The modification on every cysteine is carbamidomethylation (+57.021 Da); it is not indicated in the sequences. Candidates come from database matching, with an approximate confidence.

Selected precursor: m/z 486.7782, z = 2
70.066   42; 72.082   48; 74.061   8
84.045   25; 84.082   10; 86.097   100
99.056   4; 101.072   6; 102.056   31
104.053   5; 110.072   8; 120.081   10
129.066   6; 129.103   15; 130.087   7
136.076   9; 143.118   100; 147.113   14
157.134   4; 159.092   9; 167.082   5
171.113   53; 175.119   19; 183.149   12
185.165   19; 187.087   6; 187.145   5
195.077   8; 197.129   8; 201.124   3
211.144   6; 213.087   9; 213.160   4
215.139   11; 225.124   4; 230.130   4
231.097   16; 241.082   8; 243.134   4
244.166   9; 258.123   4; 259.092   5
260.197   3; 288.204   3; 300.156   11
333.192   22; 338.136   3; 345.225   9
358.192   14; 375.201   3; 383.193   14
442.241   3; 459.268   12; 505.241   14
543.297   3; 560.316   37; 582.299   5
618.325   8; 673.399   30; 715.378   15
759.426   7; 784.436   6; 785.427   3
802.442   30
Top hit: GLELTNGIR (90%) or GLELTNGLR (5%)
Leucine and isoleucine cannot be told apart here.
Mods: none
Elemental formula: C41H73N13O14
Theoretical neutral mass: 971.5400 Da
Precursor mass error: +1.9 ppm
Bond coverage: 7 of 8
Measured neutral mass: 971.542 Da
Ions assigned, assuming the first: imm(T) at 74.061, imm(E-H2O) at 84.045, imm(L/I) at 86.097, imm(E) at 102.056, a2 at 143.118, b2 at 171.113, y1 at 175.119, int. LT-CO at 187.145, int. LT-H2O at 197.129, int. LT at 215.139, int. LE-H2O at 225.124, int. LE at 243.134, y2 at 288.204, b3 at 300.156, y3 at 345.225, y4-NH3 at 442.241, y4 at 459.268, y5 at 560.316, y6 at 673.399, y7-H2O at 784.436, y7 at 802.442

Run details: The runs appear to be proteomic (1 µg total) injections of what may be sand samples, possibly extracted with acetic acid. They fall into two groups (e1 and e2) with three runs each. Digestion: trypsin. Fragmentation | HCD.